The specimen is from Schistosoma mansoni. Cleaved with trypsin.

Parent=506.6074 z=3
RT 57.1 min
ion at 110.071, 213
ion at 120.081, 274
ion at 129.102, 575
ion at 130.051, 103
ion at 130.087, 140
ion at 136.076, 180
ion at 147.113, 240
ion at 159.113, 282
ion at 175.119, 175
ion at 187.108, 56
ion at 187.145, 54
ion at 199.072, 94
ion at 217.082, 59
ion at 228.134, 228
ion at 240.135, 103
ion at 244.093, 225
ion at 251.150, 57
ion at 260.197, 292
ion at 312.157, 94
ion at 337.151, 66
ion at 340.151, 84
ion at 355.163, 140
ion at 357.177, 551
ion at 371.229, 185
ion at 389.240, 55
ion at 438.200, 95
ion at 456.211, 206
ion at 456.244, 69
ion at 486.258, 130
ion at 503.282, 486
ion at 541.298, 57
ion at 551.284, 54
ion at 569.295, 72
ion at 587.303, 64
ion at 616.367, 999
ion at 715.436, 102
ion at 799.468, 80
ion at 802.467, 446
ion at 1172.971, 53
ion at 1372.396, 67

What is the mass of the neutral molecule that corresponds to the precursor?
Multiplying (m/z − 1.00728) by 3 gives a neutral mass of 1516.800 Da.

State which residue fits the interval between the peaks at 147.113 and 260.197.
A gap of 113.084 fits leucine or isoleucine (L/I), residue mass 113.084.

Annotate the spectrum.
y1 147.113; y2 260.197; y3 389.240; y4 503.282; y5 616.367; y6 715.436; y7 802.467; b5 587.303; y1-H2O 129.102; y1-NH3 130.087; y3-H2O 371.229; y4-NH3 486.258; b2-H2O 240.135; b3-H2O 355.163; b4-H2O 456.211; b5-H2O 569.295; internal-SV-CO 159.113; internal-SV 187.108; internal-DT-H2O 199.072; internal-DT 217.082; internal-LN 228.134; internal-NE 244.093; internal-LNE 357.177; internal-VLNE 456.244

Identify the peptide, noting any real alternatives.
#1 EKDTLESVLNEIK | high